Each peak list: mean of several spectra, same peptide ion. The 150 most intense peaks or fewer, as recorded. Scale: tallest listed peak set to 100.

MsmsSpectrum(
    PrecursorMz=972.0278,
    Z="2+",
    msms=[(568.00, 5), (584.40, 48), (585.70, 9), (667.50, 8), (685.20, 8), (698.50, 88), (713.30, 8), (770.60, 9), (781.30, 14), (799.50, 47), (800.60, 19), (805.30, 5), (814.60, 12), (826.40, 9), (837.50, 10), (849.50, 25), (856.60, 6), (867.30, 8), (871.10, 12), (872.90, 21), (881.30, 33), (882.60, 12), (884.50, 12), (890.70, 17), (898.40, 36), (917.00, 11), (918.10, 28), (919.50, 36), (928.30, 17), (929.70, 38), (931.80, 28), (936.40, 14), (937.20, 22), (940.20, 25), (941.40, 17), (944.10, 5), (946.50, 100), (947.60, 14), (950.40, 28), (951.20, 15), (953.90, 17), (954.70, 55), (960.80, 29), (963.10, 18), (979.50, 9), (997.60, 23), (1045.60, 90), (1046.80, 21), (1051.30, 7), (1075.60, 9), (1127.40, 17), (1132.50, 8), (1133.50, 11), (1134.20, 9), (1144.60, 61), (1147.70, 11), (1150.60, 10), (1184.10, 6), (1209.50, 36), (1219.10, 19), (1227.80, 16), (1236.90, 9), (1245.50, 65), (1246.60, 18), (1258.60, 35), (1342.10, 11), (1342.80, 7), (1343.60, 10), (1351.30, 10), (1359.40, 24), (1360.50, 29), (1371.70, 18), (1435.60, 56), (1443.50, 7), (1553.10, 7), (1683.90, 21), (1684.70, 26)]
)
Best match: EELEALNVVFTNPNIIK (near certain)
Intensity explained: 44%
Bond coverage: 8 of 16
Ions assigned: 584.40 y5+, 698.50 y6+, 946.50 y8+, 1045.60 y9+, 1258.60 y11+, 1371.70 y12+, 1684.70 y15+, 685.20 b6+, 898.40 b8+, 997.60 b9+, 1245.50 b11+, 1683.90 b15+, 781.30 b7-H2O+, 979.50 b9-H2O+, 1342.80 b12-NH3+, 799.50 y7+ or b7+, 1144.60 y10+ or b10+, 963.10 precursor-H2O++, 947.60 y8+ 13C, 1246.60 b11+ 13C

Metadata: The sample originates from Schizosaccharomyces pombe. Ion dissociation was performed by CID. MS2 resolution: low (0.5 m/z tolerance).